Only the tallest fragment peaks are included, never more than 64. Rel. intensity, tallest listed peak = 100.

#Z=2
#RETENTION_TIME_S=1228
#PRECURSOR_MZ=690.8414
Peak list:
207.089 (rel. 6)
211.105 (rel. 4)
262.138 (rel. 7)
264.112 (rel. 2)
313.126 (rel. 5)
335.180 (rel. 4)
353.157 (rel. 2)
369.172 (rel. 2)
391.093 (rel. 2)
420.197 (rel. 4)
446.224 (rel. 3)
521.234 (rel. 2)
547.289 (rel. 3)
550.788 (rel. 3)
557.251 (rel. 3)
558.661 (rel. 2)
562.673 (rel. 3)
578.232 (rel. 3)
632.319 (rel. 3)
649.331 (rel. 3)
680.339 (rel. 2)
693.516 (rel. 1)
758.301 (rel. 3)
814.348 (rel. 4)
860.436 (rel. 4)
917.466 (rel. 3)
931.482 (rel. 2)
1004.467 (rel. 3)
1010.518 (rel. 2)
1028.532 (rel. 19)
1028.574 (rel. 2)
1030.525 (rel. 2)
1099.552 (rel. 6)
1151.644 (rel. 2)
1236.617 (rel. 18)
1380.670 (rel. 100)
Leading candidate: SGHAPALDSVSPDK (confidence 0.99)
Elemental formula: C58H93N17O22 | Precursor mass error: +0.1 ppm | Share of listed intensity explained: 72% | Backbone bonds with an ion: 8 of 13 | Protein match: Chromosome partition protein Smc (smc, B8GZ28) | Species: Caulobacter vibrioides | Stretches of unproven order: S1-G2, L7-D8, S9-V10, S11-P12, D13-K14
Peak annotations:
| m/z | ion |
|---|---|
| 262.138 | y2 +DK |
| 446.224 | y4 +SP |
| 632.319 | y6 +SV |
| 860.436 | y8 +LD |
| 931.482 | y9 +A |
| 1028.532 | y10 +P |
| 1099.552 | y11 +A |
| 1236.617 | y12 +H |
| 353.157 | b4 |
| 1010.518 | y10-H2O |
| 264.112 | b3-H2O |
| 1004.467 | b11-H2O |
| 1380.670 | p |

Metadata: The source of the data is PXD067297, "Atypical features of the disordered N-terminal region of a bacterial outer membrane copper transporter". Species sampled: Caulobacter vibrioides NA1000. The sample: strain: NA1000; medium: PYE. Digestion of the proteins employed trypsin. Instrument used: timsTOF Pro.